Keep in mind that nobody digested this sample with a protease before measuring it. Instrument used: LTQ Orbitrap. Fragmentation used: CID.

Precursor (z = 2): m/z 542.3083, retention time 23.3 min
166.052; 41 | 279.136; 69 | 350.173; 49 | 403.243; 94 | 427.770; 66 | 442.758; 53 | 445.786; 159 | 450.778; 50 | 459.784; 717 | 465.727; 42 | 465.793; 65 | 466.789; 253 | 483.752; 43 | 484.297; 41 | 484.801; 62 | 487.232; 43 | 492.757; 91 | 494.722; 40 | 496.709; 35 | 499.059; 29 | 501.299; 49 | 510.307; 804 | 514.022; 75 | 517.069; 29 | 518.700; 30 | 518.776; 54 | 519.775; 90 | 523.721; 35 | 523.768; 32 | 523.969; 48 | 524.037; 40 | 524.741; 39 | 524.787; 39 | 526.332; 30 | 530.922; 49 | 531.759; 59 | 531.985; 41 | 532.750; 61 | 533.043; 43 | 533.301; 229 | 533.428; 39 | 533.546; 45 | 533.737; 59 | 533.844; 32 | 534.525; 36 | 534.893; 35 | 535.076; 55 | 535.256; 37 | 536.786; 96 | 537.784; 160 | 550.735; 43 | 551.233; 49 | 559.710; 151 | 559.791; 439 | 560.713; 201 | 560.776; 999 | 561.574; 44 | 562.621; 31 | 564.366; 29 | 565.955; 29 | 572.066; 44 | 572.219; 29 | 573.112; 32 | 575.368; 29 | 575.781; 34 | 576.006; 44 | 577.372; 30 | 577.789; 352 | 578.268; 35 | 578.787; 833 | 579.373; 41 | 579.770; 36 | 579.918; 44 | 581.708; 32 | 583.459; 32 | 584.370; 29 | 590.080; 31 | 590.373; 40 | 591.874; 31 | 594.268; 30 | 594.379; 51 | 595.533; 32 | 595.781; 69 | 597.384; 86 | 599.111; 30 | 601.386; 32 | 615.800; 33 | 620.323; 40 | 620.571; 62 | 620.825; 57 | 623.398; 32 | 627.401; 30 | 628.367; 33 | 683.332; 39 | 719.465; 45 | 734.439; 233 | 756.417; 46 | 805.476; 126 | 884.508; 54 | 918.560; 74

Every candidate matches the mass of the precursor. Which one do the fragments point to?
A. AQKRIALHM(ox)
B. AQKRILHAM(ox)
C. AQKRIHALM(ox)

C. Matched ions (b and y): 9 for A, 9 for B and 14 for C.

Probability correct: 0.99
Ions assigned: 166.052 = y1 | 279.136 = y2 | 350.173 = y3 | 487.232 = y4 | 756.417 = y6 | 884.508 = y7 | 442.758 = y7^2+ | 484.297 = b4 | 597.384 = b5 | 734.439 = b6 | 805.476 = b7 | 403.243 = b7^2+ | 918.560 = b8 | 459.784 = b8^2+ | 579.373 = b5-H2O | 450.778 = b8-H2O^2+ | 510.307 = precursor-CH4SO^2+ | 533.301 = precursor-H2O^2+